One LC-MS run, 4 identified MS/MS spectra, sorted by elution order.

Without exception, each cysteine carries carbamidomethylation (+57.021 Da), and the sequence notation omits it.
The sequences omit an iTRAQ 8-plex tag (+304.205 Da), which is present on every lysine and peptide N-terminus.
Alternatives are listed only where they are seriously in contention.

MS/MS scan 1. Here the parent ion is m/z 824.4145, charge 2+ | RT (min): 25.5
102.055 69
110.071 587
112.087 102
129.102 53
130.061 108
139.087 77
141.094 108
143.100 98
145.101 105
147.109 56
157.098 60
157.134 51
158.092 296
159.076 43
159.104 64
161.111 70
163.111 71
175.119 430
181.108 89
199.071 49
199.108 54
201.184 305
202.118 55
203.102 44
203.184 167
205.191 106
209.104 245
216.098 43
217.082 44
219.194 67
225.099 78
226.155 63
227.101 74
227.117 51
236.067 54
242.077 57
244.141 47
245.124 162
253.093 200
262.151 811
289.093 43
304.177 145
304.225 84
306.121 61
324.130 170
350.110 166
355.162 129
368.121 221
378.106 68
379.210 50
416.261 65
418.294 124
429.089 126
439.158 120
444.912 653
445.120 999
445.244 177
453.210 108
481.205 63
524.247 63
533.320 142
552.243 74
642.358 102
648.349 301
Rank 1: LDDHAITGGSDSR
Est. probability: 90%
Monoisotopic mass: 1646.8167 Da
Matched intensity: 37%
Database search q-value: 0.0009
Protein: Transducin beta-like protein 3 (Tbl3, Q5U2W5)
What each peak is: imm(H) (110.07); imm(R-NH3) (112.09); y1-NH3 (158.09); y1 (175.12); internal TGG (216.10); y2-H2O (244.14); y2-NH3 (245.12); y2 (262.15); internal DHA (324.13); internal DDH (368.12); b1 (418.29); internal DDHA (439.16); b2 (533.32); b3 (648.35)

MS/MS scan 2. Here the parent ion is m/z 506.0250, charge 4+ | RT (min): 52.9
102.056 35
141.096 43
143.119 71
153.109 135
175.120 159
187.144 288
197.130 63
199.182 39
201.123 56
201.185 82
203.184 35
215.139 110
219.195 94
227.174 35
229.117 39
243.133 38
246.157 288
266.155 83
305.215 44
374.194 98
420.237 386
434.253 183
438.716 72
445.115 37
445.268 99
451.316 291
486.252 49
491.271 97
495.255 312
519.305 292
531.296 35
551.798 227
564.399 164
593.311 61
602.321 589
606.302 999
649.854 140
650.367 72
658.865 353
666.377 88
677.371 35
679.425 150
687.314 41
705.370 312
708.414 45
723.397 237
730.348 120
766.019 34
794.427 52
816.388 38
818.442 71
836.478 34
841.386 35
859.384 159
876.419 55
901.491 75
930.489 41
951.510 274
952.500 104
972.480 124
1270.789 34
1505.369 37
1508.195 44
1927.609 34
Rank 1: EGDVLTLLESEREAR
Est. probability: 99%
Monoisotopic mass: 2020.0744 Da
Matched intensity: 64%
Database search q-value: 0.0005
Protein: Small ribosomal subunit protein eS28 (Rps28, P62859)
What each peak is: imm(E) (102.06); y1 (175.12); internal LT-CO (187.14); internal LT-H2O (197.13); internal LL-CO (199.18); internal LT (215.14); internal LL (227.17); internal LE (243.13); y2 (246.16); y4++ (266.16); intact tag (305.22); y6++ (374.19); b1 (434.25); y7++ (438.72); y8-H2O++ (486.25); b2 (491.27); y8++ (495.26); y4 (531.30); y9++ (551.80); y10-H2O++ (593.31); y10++ (602.32); b3 (606.30); y11-H2O++ (649.85); y11-NH3++ (650.37); y11++ (658.87); a4 (677.37); b4 (705.37); y12++ (708.41); y6-NH3 (730.35); y14++ (794.43); b5 (818.44); y7-NH3 (859.38); y7 (876.42); b6-H2O (901.49); y8-NH3 (972.48)

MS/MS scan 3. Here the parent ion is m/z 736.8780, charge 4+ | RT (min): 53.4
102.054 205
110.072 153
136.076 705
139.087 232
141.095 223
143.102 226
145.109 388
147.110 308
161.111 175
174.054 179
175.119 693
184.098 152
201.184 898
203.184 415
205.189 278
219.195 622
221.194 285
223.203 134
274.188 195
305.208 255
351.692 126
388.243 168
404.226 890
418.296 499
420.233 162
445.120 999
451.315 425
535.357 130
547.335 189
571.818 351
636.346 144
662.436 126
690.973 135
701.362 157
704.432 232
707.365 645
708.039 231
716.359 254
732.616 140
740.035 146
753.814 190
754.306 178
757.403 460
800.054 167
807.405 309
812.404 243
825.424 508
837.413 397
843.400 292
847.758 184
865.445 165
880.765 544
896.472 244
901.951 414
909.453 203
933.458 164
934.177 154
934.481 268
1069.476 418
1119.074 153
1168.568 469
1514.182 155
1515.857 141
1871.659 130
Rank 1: LEYDAYRTDLEELSLGPRDAGTR
Est. probability: 90%
Monoisotopic mass: 2943.4881 Da
Matched intensity: 43%
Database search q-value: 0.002
Protein: Arfaptin-2 (Arfip2, Q6AY65)
What each peak is: imm(E) (102.05); imm(Y) (136.08); y1 (175.12); intact tag (305.21); y4 (404.23); b1 (418.30); b2 (547.34); y11++ (571.82); y12++ (636.35); y19+++ (707.37); b9++ (716.36); p-NH3++++ (732.62); y14++ (757.40); y21+++ (800.05); b4-H2O (807.41); y8-NH3 (812.40); b4 (825.42); b11++ (837.41); b19+++ (847.76); y16++ (865.45); b5 (896.47); b12++ (901.95); y17-H2O++ (934.48)

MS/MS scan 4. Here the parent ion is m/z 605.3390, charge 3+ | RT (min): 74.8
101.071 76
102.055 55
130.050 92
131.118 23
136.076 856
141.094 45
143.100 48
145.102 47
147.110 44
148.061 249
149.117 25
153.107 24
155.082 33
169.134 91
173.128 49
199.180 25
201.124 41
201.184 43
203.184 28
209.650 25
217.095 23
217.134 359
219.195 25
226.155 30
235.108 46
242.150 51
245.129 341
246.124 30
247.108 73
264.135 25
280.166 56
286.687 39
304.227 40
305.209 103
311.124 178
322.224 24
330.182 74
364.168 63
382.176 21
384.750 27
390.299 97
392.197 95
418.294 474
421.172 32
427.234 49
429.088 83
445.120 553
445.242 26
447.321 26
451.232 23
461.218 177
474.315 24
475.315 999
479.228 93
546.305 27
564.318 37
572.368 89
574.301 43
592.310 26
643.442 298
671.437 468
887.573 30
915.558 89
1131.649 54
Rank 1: LGPVPFFSLLQYE
Est. probability: 99%
Monoisotopic mass: 1812.9969 Da
Matched intensity: 74%
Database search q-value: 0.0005
What each peak is: imm(Q) (101.07); imm(E) (102.06); y1-H2O (130.05); imm(Y) (136.08); y1 (148.06); internal GP (155.08); internal SL-CO (173.13); internal SL (201.12); internal FS-H2O (217.10); internal PF-CO (217.13); internal FS (235.11); internal LQ (242.15); internal PF (245.13); intact tag (305.21); y2 (311.12); internal FFS-H2O (364.17); internal FFS (382.18); a1 (390.30); internal PFF (392.20); b1 (418.29); y3-H2O (421.17); a2 (447.32); b2 (475.32); internal PFFS (479.23); b3 (572.37); internal PFFSL (592.31); a4 (643.44); b4 (671.44); a6 (887.57); b6 (915.56); b8-H2O (1131.65)

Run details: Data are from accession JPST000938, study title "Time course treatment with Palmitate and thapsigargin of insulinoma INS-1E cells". The sample originates from Rattus rattus. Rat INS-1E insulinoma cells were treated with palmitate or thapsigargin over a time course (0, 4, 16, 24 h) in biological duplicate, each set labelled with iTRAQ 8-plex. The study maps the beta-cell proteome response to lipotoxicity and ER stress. Protease used: trypsin. Acquisition: HCD on LTQ Orbitrap Velos.